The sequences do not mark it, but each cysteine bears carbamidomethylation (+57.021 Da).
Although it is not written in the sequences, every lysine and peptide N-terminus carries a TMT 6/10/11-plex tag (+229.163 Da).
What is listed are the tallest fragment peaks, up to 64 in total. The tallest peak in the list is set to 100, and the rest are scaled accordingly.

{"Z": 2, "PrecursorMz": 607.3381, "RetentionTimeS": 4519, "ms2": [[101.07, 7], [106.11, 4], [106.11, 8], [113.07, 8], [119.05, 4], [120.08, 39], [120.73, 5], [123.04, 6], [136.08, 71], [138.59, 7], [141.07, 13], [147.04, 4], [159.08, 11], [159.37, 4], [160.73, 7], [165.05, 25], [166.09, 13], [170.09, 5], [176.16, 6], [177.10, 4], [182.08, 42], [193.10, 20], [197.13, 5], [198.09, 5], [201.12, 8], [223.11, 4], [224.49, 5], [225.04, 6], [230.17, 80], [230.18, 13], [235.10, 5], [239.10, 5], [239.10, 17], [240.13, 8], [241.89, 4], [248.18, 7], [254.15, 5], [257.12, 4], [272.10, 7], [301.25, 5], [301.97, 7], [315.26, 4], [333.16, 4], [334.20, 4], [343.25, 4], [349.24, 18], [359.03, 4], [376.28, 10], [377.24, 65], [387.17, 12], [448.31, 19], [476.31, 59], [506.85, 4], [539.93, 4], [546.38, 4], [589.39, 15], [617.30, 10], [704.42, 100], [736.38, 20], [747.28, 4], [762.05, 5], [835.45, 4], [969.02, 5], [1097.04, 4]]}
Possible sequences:
1. FVIDIGTGY | firm, 99%
Modifications: only the fixed ones; Molecular formula: C55[13C]4H89N10[15N]O16; Calculated mass: 1212.6593 Da; Cleavages seen: 6 of 8; Source protein: Probable prefoldin subunit 5 (Pfdn5, Q9VCZ8); Location: 91-99; Protein's organism: Drosophila melanogaster
Peak assignments:
mz,ion
704.42,b4
230.17,intact tag
136.08,Y immonium
377.24,b1
476.31,b2
182.08,y1
120.08,F immonium
448.31,a2
349.24,a1
239.10,y2
589.39,b3
141.07,int GT-H2O
159.08,int GT

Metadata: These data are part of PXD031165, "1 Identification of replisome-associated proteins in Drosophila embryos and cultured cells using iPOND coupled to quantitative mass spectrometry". Origin (species): Drosophila melanogaster. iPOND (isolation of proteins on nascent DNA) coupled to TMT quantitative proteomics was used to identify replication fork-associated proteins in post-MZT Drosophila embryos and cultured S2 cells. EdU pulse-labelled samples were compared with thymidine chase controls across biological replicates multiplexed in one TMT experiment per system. Proteins were cut into peptides with trypsin. Dissociation method: HCD.